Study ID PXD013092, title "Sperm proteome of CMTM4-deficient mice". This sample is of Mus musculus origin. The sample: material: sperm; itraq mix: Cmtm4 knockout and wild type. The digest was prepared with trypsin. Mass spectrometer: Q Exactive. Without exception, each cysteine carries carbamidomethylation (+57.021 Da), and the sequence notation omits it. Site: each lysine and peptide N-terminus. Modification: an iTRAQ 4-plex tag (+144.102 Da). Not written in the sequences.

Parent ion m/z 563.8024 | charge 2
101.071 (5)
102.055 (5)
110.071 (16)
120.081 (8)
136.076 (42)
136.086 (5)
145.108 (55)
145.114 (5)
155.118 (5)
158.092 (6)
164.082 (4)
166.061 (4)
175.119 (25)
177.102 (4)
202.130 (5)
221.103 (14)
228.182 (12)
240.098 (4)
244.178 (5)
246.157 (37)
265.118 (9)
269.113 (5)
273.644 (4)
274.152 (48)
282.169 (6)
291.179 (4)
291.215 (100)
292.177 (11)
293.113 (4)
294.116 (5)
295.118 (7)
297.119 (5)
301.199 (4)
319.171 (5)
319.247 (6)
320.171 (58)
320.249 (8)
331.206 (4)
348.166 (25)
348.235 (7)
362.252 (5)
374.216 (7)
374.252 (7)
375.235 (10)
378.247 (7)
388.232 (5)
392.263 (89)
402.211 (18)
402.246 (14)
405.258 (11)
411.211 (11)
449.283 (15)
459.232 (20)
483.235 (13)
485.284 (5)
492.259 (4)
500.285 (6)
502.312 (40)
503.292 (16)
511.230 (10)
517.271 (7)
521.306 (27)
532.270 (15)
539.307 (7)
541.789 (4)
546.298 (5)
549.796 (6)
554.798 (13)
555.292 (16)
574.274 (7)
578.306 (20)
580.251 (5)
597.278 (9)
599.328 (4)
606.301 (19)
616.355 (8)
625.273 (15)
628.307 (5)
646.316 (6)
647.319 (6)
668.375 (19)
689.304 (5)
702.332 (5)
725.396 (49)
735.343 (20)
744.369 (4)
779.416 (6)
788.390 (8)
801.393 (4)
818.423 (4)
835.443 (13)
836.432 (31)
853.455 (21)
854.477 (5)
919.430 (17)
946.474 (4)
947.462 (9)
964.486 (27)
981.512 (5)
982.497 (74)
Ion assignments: 101.071 [imm Q] | 102.055 [imm E] | 120.081 [imm F] | 145.108 [whole tag] | 246.157 [a1] | 274.152 [b1] | 291.215 [y1] | 374.216 [a2] | 374.252 [y2-H2O] | 375.235 [y2-NH3] | 392.263 [y2] | 402.211 [b2] | 459.232 [b3] | 503.292 [y3-H2O] | 521.306 [y3] | 554.798 [prec-H2O++] | 555.292 [prec-NH3++] | 578.306 [a4] | 606.301 [b4] | 668.375 [y4] | 725.396 [y5] | 735.343 [b5] | 835.443 [y6-H2O] | 836.432 [y6-NH3] | 853.455 [y6]
Peptide call: EQGFETK - 99%
Modified residues: only the fixed ones; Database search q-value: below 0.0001; Species: Mus musculus; Observed mass: 1125.590 Da